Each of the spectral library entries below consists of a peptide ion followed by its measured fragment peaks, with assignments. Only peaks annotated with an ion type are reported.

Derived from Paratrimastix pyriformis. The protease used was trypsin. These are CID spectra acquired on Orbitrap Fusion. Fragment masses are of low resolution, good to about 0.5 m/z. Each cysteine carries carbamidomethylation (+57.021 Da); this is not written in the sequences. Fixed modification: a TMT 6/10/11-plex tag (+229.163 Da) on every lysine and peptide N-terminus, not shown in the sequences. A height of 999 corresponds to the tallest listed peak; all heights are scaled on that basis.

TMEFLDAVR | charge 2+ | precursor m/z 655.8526
- 328.18(25) (y3-17)
- 331.22(61) (b1)
- 345.27(582) (y3)
- 460.26(32) (y4)
- 462.29(55) (b2)
- 563.26(28) (a3)
- 591.26(202) (b3)
- 592.28(14) (b3 iso1)
- 646.86(227) (precursor-18^2+)
- 720.41(155) (y6)
- 721.27(14) (y6 iso1)
- 738.43(165) (b4)
- 849.49(53) (y7)
- 851.54(88) (b5)
- 966.53(999) (b6)
- 980.56(153) (y8)
- 1037.70(232) (b7)
- 1136.72(147) (b8)
P(correct): 99%